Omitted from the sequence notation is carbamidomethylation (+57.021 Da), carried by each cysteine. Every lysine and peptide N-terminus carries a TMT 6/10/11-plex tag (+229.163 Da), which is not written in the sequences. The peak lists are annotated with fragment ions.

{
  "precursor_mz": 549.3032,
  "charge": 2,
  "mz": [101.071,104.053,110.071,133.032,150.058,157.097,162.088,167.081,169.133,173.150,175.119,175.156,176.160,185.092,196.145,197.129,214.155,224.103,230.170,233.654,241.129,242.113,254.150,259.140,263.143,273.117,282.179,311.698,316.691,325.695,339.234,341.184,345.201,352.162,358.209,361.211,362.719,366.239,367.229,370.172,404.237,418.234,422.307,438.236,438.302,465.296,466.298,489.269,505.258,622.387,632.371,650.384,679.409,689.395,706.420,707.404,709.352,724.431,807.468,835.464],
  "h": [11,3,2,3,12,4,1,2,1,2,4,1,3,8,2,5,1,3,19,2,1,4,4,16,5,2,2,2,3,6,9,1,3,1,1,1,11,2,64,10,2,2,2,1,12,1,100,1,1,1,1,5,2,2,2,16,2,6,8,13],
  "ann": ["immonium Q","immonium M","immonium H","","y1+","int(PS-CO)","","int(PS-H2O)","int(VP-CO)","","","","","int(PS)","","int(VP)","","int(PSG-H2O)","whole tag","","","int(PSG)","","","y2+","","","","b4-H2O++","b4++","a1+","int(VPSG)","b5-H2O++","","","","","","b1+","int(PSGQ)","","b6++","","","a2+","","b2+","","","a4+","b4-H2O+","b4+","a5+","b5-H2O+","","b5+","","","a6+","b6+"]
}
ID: HVPSGQIM [confident, 99%]
PTMs: only the fixed ones | Formula: C45[13C]4H81N12[15N]O13S | Precursor mass error: +1.5 ppm | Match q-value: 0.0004 | Measured neutral mass: 1096.592 Da

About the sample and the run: The sample was taken from Homo sapiens. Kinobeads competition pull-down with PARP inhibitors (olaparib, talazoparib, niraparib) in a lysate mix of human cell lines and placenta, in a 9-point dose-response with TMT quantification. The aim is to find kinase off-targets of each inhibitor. The sample: material: lysate mix of HEK293, K-562, HepG2 cells and placenta; method: kinobeads pull-down, TMT labelled. Protein cleavage by trypsin.